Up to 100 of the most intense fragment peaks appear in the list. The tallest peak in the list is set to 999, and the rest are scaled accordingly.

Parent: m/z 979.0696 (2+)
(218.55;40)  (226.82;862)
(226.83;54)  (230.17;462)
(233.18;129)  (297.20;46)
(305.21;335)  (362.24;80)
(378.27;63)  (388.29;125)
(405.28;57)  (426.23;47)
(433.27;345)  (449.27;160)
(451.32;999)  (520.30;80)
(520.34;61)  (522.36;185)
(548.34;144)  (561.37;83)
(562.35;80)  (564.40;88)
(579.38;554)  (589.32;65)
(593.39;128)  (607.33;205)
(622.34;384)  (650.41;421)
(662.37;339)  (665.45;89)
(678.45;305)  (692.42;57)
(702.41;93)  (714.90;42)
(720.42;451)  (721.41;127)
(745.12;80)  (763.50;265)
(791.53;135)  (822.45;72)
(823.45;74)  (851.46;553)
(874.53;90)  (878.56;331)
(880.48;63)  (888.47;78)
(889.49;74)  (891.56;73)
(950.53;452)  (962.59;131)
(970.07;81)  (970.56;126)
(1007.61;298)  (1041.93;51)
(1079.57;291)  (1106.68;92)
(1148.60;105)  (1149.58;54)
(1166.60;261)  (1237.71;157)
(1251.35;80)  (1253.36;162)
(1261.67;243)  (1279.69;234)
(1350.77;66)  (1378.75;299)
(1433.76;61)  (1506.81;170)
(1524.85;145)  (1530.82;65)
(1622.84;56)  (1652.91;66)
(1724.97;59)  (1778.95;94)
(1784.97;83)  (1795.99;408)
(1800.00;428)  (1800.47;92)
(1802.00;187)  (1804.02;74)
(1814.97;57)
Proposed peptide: [TMTpro]-QSSLMVESLVQK[TMTpro] (0.99)
Calculated mass: 1956.1211 Da; Backbone bonds with an ion: 11 of 11
Ion assignments: 451.32 y1; 579.38 y2; 678.45 y3; 791.53 y4; 878.56 y5; 1007.61 y6; 1106.68 y7; 1237.71 y8; 1524.85 y11; 433.27 b1; 520.30 b2; 607.33 b3; 720.42 b4; 851.46 b5; 950.53 b6; 1079.57 b7; 1166.60 b8; 1279.69 b9; 1378.75 b10; 1506.81 b11; 561.37 y2-18; 562.35 y2-17; 589.32 b3-18; 702.41 b4-18; 1148.60 b8-18; 1149.58 b8-17; 1261.67 b9-18; 405.28 a1; 692.42 a4; 1350.77 a10; 970.07 precursor-18^2; 970.56 precursor-17^2; 305.21 cleaved tag

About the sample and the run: Proteins were subjected to digestion with trypsin. Instrument for these spectra: Orbitrap Fusion Lumos.